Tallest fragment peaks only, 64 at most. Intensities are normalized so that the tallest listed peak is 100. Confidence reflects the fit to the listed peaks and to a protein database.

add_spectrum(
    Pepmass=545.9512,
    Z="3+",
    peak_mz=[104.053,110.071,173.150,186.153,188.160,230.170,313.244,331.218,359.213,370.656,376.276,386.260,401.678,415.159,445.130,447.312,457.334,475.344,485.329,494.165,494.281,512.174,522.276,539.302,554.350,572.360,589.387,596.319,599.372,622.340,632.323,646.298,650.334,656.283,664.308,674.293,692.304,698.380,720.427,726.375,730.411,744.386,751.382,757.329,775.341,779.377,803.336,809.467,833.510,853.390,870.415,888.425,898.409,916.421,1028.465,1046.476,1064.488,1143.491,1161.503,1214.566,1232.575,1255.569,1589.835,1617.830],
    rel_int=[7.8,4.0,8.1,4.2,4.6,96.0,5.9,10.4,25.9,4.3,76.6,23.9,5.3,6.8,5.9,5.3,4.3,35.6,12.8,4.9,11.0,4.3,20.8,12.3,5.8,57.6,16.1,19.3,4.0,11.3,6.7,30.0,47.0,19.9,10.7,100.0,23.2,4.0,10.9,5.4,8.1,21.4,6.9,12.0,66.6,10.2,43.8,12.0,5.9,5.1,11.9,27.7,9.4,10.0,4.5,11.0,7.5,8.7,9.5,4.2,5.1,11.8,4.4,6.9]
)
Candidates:
- [TMT6plex]-EYQELMNVK[TMT6plex] + an aluminium ion in place of three protons (+23.958 Da) (site open)	90%
Explained peaks: 104.053 is imm(M), 230.170 is cleaved tag, 331.218 is a1, 359.213 is b1, 376.276 is y1, 445.130 is int YQE[Cation:Al], 457.334 is y2-H2O, 475.344 is y2, 494.281 is a2, 512.174 is int E[Cation:Al]LMN, 522.276 is b2, 572.360 is y3-NH3, 589.387 is y3, 622.340 is a3, 632.323 is b3-H2O, 650.334 is b3, 720.427 is y4, 775.341 is a4, 803.336 is b4, 833.510 is y5, 888.425 is a5, 898.409 is b5-H2O, 916.421 is b5, 1143.491 is b7-H2O, 1161.503 is b7

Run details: Sample: Homo sapiens. Sample conditions: material: secretome (cell culture supernatant). The peptides come from proteins digested with trypsin. Spectrometer: Q Exactive.